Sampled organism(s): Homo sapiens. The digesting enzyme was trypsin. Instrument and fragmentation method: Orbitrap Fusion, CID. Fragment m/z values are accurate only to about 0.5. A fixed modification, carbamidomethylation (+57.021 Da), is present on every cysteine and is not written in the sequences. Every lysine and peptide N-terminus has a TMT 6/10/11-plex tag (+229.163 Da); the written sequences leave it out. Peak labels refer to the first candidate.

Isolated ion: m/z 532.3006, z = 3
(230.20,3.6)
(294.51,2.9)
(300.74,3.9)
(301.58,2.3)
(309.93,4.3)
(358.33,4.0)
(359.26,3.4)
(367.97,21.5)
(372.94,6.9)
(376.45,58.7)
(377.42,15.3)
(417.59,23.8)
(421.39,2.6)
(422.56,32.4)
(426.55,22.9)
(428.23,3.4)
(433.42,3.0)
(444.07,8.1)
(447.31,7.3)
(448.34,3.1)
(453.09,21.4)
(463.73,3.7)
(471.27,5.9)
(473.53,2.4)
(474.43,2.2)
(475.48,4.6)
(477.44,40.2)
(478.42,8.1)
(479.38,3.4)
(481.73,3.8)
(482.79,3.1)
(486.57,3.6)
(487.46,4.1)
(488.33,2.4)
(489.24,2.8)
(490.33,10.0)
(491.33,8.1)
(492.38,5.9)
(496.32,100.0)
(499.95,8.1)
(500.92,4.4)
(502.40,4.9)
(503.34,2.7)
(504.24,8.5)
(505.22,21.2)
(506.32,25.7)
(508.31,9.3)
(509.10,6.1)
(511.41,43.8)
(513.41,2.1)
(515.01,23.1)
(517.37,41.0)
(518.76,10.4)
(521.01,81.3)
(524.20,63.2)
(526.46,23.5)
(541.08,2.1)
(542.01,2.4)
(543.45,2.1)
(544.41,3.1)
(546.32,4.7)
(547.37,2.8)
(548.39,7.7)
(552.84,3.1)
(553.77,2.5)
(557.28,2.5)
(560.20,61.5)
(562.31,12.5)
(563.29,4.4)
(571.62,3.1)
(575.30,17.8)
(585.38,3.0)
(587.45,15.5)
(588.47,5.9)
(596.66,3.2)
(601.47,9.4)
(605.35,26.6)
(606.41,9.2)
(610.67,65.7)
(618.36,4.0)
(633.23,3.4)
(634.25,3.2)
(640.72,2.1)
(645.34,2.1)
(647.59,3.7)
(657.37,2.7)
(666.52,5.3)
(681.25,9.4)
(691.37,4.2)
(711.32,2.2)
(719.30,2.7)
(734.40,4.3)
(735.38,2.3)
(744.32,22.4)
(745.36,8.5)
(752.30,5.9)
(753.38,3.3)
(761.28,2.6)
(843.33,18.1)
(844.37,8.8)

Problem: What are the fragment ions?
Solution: 477.44 y2, 548.39 y3, 605.35 y4, 752.30 y5, 426.55 y6 2+, 504.24 y8 2+, 645.34 b5, 744.32 b6, 843.33 b7, 422.56 b7 2+, 524.20 b9 2+, 560.20 b10 2+, 610.67 b11 2+, 601.47 b11-H2O 2+, 376.45 y1 or a2, 587.45 y10-H2O 2+ or y4-H2O, 526.46 parent-H2O 3+, 478.42 y2 isotope, 606.41 y4 isotope, 745.36 b6 isotope, 753.38 y5 isotope, 844.37 b7 isotope

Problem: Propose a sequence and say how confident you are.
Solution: SSSPGVVM[+15.9949]GATK (near certain, 99%)

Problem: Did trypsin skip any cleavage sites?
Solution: Zero.

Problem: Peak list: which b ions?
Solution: b5, b6, b7, b9, b10 and b11.